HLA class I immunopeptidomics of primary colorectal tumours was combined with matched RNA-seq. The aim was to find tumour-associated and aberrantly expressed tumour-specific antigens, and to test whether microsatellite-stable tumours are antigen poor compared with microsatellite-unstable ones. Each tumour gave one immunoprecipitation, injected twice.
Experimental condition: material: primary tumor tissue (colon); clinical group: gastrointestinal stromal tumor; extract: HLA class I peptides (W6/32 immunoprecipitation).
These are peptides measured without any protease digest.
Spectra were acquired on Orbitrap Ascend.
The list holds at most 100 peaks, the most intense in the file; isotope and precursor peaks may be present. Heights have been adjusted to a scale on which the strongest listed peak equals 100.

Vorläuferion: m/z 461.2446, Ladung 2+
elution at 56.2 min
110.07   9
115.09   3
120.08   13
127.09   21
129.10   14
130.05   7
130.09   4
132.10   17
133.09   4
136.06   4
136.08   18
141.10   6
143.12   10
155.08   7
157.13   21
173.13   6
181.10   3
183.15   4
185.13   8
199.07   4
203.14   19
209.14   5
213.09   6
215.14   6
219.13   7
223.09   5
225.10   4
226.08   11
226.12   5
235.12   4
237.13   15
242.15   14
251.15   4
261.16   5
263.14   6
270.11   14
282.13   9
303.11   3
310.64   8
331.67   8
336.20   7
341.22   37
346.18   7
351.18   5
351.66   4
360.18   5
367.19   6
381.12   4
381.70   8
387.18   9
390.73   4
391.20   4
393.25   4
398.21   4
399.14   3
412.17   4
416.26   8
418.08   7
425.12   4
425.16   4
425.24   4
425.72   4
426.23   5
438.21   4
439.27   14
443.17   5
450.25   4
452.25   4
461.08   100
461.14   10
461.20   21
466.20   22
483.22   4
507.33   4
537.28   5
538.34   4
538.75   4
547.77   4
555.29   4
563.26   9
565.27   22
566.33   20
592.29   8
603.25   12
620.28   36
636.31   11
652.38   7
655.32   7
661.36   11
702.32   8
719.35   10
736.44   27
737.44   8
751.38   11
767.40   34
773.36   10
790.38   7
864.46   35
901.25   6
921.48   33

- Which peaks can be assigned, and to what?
  132.10 [y1 +L], 203.14 [y2 +A], 439.27 [y4 +HV], 538.34 [y5 +V], 652.38 [y6 +N], 767.40 [y7 +D], 864.46 [y8 +P], 155.08 [b2 +GP], 270.11 [b3 +D], 483.22 [b5 +NV], 620.28 [b6 +H], 310.64 [b6 2+], 719.35 [b7 +V], 360.18 [b7 2+], 790.38 [b8 +A], 185.13 [y2-H2O], 603.25 [b6-NH3], 702.32 [b7-NH3], 351.18 [b7-H2O 2+], 351.66 [b7-NH3 2+], 773.36 [b8-NH3], 387.18 [b8-NH3 2+], 127.09 [a2], 592.29 [a6], 921.48 [parent], 336.20 [internal VHV], 450.25 [internal NVHV], 466.20 [internal DNVH], 563.26 [internal PDNVH], 110.07 [imm H]

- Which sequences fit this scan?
  #1 GPDNVHVAL (prob. 0.99)

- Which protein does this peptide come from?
  Structural maintenance of chromosomes protein 2 (SMC2, O95347), residues 599 to 607.